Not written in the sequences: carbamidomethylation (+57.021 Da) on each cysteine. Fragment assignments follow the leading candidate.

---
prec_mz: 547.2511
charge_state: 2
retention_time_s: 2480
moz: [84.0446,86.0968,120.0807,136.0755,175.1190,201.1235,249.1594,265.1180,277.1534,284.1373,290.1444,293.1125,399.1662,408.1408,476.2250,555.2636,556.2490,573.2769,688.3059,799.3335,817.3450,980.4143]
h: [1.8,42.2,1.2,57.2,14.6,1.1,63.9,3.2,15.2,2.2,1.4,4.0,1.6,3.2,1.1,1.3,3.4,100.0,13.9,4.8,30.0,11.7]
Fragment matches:
m/z 84.0446: imm E-H2O
m/z 86.0968: imm L/I
m/z 136.0755: imm Y
m/z 175.1190: y1
m/z 249.1594: a2
m/z 265.1180: int. YE-CO
m/z 277.1534: b2
m/z 284.1373: int. PW
m/z 290.1444: y2
m/z 293.1125: int. YE
m/z 399.1662: int. DPW
m/z 408.1408: int. YED
m/z 476.2250: y3
m/z 555.2636: y4-H2O
m/z 556.2490: y4-NH3
m/z 573.2769: y4
m/z 688.3059: y5
m/z 799.3335: y6-H2O
m/z 817.3450: y6
m/z 980.4143: y7
Sequence: LYEDPWDR
Estimated probability: 0.99
Formula: C50H68N12O16
Theoretical neutral mass: 1092.4876 Da
Share of listed intensity explained: 99%
Bond coverage: 7 of 7
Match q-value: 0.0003
Observed mass: 1092.488 Da
Cleavage: one end was not made by the enzyme
Order not fixed by the main ion series: none

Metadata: The sample is from Sordaria macrospora. Recorded for this sample: strain: R19027 (wild type); genotype: wild type; genome: PRJNA391581; material: mycelium; time: 7 days; medium: BMM liquid medium; method: trypsin digestion, pH 8. Protease used: trypsin.